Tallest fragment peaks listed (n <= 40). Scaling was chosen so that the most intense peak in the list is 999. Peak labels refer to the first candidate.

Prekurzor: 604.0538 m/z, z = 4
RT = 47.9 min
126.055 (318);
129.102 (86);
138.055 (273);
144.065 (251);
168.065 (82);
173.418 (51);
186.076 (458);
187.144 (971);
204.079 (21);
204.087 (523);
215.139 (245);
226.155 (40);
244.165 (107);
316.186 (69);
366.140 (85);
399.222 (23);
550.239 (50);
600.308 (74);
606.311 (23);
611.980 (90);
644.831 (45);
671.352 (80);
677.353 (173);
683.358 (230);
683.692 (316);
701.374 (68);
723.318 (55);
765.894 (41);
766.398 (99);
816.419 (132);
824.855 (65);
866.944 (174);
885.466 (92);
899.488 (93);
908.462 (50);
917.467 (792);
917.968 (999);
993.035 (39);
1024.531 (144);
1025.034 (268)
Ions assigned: 917.968: y16^2 13C, 187.144: a2, 917.467: y16^2, 204.087: HexNAc, 186.076: HexNAc-H2O, 683.692: Y0^3 13C, 138.055: HexNAc fragment, 1025.034: Y0^2 13C, 144.065: HexNAc fragment, 215.139: b2, 683.358: Y0^3, 866.944: y15^2, 1024.531: Y0^2, 816.419: y14^2, 244.165: y2, 899.488: y8, 885.466: y16-CH4SO^2, 611.980: y16^3, 129.102: y1-H2O, 366.140: HexHexNAc, 168.065: HexNAc-2H2O, 316.186: b3, 701.374: y12^2, 908.462: y16-H2O^2, 644.831: y11^2, 765.894: y13^2, 226.155: y2-H2O, 399.222: b4-H2O
Proposed peptides:
1. TITTTEIM[+15.9949]NKPEETAKPK and O-linked sugar of composition HexNAc1Hex1 (+365.132 Da), position not fixed by the fragments (90%)

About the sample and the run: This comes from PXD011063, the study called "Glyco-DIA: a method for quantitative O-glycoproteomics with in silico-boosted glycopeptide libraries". The sample comes from Homo sapiens. The sample: material: serum; depletion: top 12 abundant proteins depleted; extract: Jacalin lectin enrichment (T/Tn glycopeptides), high-pH fractionated. enzyme=trypsin. Precursors were fragmented using HCD; instrument: Orbitrap Fusion.